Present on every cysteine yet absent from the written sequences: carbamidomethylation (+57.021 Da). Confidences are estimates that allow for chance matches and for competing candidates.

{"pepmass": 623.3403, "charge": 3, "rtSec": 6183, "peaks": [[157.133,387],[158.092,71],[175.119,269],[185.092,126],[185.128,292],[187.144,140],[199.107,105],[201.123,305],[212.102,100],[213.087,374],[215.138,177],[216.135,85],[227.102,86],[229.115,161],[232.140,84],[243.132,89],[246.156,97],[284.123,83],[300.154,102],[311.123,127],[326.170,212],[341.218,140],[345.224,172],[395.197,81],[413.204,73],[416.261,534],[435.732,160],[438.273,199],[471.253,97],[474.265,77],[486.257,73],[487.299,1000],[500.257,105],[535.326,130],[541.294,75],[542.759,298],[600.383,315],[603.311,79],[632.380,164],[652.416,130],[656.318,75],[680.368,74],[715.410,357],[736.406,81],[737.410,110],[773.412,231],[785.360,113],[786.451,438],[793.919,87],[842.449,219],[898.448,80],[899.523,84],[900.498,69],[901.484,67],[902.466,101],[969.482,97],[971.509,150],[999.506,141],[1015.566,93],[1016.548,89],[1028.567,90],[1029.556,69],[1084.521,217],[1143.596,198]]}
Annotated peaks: 157.133 a2, 158.092 y1-NH3, 175.119 y1, 185.092 int(PD-CO), 185.128 b2, 201.123 int(LS), 213.087 int(PD), 215.138 int(EI-CO), 216.135 int(SK), 243.132 int(EI), 246.156 y2, 284.123 int(APD), 300.154 int(IAD), 326.170 int(PDL), 345.224 y3, 413.204 int(PDLS), 416.261 y4, 486.257 int(KDEI), 487.299 y5, 541.294 int(PDLSK), 600.383 y6, 715.410 y7, 736.406 y14++, 786.451 y8, 793.919 y15++, 842.449 y16++, 899.523 y9, 969.482 b9, 1028.567 y10, 1143.596 y11
Sequence: IAPDLSKDEIADIAAVAR, probability 99%
Elemental formula: C81H138N22O28
Monoisotopic mass: 1867.0051 Da
Precursor mass error: -3.2 ppm
Share of listed intensity explained: 61%
Cleavages seen: 14 of 17
Measured neutral mass: 1866.999 Da
Residues the ladder does not order: I1-A2, L5-K7

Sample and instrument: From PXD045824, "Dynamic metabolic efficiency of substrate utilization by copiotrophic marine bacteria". Organisms in this study: Alteromonas macleodii and Ruegeria pomeroyi DSS-3. Sample conditions: strain: DSS-3; material: cells; medium: acetate. The digest was prepared with trypsin. Source instrument: Orbitrap Fusion.